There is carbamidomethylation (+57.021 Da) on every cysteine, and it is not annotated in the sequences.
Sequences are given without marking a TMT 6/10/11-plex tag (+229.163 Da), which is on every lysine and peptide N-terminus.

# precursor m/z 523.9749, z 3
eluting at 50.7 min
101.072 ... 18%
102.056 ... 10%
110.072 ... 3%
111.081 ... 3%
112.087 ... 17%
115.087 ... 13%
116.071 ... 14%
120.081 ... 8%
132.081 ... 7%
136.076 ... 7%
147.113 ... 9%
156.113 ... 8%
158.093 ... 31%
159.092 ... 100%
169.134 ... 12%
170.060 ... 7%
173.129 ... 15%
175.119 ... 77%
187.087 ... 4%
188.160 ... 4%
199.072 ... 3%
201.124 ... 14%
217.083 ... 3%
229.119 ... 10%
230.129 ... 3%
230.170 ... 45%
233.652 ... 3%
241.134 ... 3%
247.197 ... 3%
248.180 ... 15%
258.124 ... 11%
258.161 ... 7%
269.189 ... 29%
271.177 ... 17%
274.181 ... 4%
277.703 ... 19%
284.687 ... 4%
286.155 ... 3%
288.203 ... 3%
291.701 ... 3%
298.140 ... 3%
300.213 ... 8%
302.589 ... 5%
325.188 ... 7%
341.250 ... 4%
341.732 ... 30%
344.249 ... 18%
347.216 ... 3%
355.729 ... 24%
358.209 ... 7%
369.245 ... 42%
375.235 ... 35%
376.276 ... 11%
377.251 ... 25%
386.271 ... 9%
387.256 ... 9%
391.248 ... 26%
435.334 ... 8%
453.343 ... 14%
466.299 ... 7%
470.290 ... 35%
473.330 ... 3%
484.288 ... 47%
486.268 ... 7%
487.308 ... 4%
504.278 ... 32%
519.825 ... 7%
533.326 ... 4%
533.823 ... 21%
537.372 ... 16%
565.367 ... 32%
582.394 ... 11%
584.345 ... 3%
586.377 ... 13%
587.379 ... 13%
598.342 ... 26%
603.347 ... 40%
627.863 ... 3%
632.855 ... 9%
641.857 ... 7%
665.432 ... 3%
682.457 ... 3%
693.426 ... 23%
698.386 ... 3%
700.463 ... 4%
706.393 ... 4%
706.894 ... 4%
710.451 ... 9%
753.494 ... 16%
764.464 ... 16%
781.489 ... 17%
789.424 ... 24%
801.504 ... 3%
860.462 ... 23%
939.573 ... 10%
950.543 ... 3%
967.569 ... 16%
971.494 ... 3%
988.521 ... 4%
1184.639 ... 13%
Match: RPVQAWVESLR
P(correct): 0.99
Modifications: only the fixed ones; Chemical formula: C68[13C]4H117N20[15N]O18; Theoretical neutral mass: 1568.8990 Da; Bond coverage: 9 of 10; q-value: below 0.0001; Species: Mus musculus; Precursor neutral mass: 1568.903 Da; Residues whose order the peaks leave open: P2-V3
Assignments: 175.119 -> y1 +R, 288.203 -> y2 +L, 375.235 -> y3 +S, 504.278 -> y4 +E, 603.347 -> y5 +V, 789.424 -> y6 +W, 860.462 -> y7 +A, 988.521 -> y8 +Q, 1184.639 -> y10 +PV, 386.271 -> b1 +R, 582.394 -> b3 +PV, 291.701 -> b3²⁺, 710.451 -> b4 +Q, 355.729 -> b4²⁺, 781.489 -> b5 +A, 391.248 -> b5²⁺, 967.569 -> b6 +W, 484.288 -> b6²⁺, 533.823 -> b7²⁺ +V, 598.342 -> b8²⁺ +E, 641.857 -> b9²⁺ +S, 158.093 -> y1-NH3, 271.177 -> y2-NH3, 358.209 -> y3-NH3, 486.268 -> y4-H2O, 971.494 -> y8-NH3, 466.299 -> b2-NH3, 233.652 -> b2-NH3²⁺, 565.367 -> b3-NH3, 693.426 -> b4-NH3, 347.216 -> b4-NH3²⁺, 764.464 -> b5-NH3, 950.543 -> b6-NH3, 632.855 -> b9-H2O²⁺, 682.457 -> a4, 753.494 -> a5, 939.573 -> a6, 173.129 -> SL-CO internal, 199.072 -> ES-H2O internal, 201.124 -> SL internal, 217.083 -> ES internal, 229.119 -> VE internal, 230.129 -> AW-CO internal, 258.124 -> AW internal, 258.161 -> WV-CO internal, 286.155 -> WV internal, 325.188 -> PVQ internal, 101.072 -> immonium Q, 102.056 -> immonium E, 112.087 -> immonium R-NH3, 159.092 -> immonium W, 230.170 -> whole tag

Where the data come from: Sample from Mus musculus. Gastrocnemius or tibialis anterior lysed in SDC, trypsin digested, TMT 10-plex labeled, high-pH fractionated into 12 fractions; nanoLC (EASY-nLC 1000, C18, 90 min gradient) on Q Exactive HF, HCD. Recorded for this sample: material: skeletal muscle. Protein digestion was performed with trypsin. Tandem mass spectra were obtained on Q Exactive HF.